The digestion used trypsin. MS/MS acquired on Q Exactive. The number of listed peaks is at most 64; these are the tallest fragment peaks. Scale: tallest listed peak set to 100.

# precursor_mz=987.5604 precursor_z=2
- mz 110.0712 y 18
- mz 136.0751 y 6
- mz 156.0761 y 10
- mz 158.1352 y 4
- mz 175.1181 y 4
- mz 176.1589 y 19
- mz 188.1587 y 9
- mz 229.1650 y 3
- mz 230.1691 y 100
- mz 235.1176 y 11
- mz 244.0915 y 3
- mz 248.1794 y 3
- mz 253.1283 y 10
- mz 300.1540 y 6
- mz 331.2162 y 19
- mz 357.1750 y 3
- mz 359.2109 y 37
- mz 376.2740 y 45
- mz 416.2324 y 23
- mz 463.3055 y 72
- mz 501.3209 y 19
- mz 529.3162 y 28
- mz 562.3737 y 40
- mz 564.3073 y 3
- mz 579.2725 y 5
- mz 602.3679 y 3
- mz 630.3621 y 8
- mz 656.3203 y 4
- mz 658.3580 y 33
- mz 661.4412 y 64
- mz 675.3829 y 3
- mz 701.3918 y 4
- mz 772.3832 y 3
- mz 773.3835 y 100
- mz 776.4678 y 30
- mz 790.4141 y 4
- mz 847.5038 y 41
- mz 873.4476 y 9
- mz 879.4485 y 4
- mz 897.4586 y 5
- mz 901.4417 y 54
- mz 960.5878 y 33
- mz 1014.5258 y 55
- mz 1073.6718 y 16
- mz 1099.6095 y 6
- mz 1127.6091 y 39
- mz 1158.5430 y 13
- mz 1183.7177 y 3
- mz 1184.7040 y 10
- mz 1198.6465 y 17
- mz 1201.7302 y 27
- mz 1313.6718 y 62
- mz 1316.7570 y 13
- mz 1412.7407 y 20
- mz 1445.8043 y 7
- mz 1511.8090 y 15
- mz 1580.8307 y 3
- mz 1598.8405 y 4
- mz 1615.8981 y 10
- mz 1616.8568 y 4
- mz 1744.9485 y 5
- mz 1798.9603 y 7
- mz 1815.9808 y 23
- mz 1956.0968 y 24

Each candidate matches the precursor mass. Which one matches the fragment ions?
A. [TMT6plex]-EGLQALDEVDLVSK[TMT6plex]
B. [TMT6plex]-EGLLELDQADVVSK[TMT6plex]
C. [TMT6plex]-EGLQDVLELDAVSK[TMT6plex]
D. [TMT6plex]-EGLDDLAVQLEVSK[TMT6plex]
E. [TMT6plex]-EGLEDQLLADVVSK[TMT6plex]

Selected: E, [TMT6plex]-EGLEDQLLADVVSK[TMT6plex]. b and y ions matched to peaks: 11 for A, 17 for B, 11 for C, 11 for D and 25 for E.

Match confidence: very high
Peak annotations: tag ion (230.1691), int. DQ (244.0915), int. GLE (300.1540), a1 (331.2162), int. DQL (357.1750), b1 (359.2109), y1 (376.2740), b2 (416.2324), y2 (463.3055), a3 (501.3209), b3 (529.3162), y3 (562.3737), a4 (630.3621), b4 (658.3580), y4 (661.4412), b5 (773.3835), y5 (776.4678), y6 (847.5038), a6 (873.4476), b6 (901.4417), y7 (960.5878), b7 (1014.5258), y8 (1073.6718), a8 (1099.6095), b8 (1127.6091), y9-H2O (1183.7177), y9-NH3 (1184.7040), b9 (1198.6465), y9 (1201.7302), b10 (1313.6718), y10 (1316.7570), b11 (1412.7407), y11 (1445.8043), b12 (1511.8090), b13-H2O (1580.8307), b13 (1598.8405), y13 (1615.8981)